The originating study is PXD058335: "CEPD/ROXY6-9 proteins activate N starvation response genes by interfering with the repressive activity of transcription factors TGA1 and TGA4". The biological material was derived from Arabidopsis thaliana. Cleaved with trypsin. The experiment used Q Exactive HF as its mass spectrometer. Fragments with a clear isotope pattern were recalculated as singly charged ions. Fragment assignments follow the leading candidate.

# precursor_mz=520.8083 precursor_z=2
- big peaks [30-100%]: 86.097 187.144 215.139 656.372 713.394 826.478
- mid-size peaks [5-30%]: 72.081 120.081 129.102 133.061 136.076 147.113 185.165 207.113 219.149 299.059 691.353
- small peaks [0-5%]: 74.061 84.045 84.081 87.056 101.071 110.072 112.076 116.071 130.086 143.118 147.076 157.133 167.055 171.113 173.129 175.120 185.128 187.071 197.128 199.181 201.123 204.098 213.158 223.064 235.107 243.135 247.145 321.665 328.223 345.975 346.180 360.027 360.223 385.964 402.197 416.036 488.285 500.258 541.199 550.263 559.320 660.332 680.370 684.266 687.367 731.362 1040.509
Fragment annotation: a2 187.144, y8 826.478, b2 215.139, y6 656.372, y7 713.394, Imm-L/I 86.097, Imm-V 72.081, y1-H2O 129.102, y1 147.113, Imm-Q 101.071, internal LG 171.113, y3 360.223, internal LG-CO 143.118, Imm-K-NH3 84.081, Imm-N 87.056, a1 74.061, b3 328.223, Imm-Q-NH3 84.045, y1-NH3 130.086, y4 488.285, b2-H2O 197.128, y5 559.320
Rank 1: TILGPAQNVK 99%
Modified residues: none; Monoisotopic mass: 1039.6026 Da; Precursor mass error: -0.5 ppm; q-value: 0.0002; Measured neutral mass: 1039.602 Da; Order not fixed by the main ion series: T1-I2, N8-V9